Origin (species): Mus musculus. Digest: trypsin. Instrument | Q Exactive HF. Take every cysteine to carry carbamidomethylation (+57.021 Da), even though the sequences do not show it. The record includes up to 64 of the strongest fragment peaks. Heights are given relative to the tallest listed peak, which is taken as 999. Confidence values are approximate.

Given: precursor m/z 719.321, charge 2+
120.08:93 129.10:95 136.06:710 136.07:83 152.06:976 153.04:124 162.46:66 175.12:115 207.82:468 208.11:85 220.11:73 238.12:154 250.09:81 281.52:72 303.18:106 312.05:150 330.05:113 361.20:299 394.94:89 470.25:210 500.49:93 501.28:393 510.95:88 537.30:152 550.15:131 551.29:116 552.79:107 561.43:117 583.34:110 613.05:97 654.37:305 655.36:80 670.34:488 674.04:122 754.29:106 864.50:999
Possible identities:
- APS(ph)AS(ph)PLAIHASR - confident
Modifications: phosphorylation on S3 and phosphorylation on S5; Formula: C55H94N18O23P2; Cleavages seen: 5 of 12; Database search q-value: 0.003; Measured neutral mass: 1436.627 Da
Ion assignments: y_1 = 175.12, b_3-H3PO4 = 238.12, y_4 = 470.25, y_5 = 583.34, y_6 = 654.37, y_8 = 864.50